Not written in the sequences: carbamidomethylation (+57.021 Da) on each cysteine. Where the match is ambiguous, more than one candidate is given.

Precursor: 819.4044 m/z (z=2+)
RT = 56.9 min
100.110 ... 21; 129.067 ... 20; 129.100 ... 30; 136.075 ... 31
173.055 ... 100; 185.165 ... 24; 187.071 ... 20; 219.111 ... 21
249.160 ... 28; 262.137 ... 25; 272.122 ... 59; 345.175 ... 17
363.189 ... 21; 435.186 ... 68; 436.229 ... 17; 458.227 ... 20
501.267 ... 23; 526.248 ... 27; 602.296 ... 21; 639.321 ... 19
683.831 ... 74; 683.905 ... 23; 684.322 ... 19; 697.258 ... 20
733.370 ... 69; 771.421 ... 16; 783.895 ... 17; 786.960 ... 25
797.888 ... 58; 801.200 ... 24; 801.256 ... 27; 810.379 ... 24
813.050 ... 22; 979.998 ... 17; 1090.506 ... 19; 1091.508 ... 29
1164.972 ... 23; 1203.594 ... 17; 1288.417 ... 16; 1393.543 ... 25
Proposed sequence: [Carbamyl]-EVYIGQHELYTDK
Confidence: 0.90
Alternatives: none
Modified residues: carbamylation on the N-terminus | Chemical formula: C73H108N18O25 | Calculated mass: 1636.7733 Da | Precursor error: +12.8 ppm | Bond coverage: 8 of 12 | Protein: Copper-containing nitrite reductase (aniA, I3R6L2) | Protein positions: 201-213 | Organism: Haloferax mediterranei | Neutral mass: 1636.794 Da
Interpreted peaks:
173.055,b1
683.831,y11(2+)
733.370,y12(2+)
435.186,b3
272.122,b2
136.075,Imm-Y
129.100,y1-18
526.248,y4
262.137,y2
810.379,p-18(2+)
602.296,y10(2+)
363.189,y3
639.321,y5
1090.506,y9
345.175,y3-18
436.229,internal IGQH
1203.594,y10

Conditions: The sample comes from Haloferax mediterranei ATCC 33500. Conditions of this sample: strain: R-4 (ATCC 33500); material: membrane fraction (detergent micelles); genotype: wild type; treatment: anaerobic with 50 mM nitrate (denitrifying); time: 6 days anaerobic incubation; medium: 20% salt water with 0.5% yeast extract; extract: Triton X-100 solubilised membrane proteins; method: reversed-phase peptide LC, positive ESI QTOF, Auto MS/MS. The proteins were cleaved with trypsin. Peptides were fragmented with CID.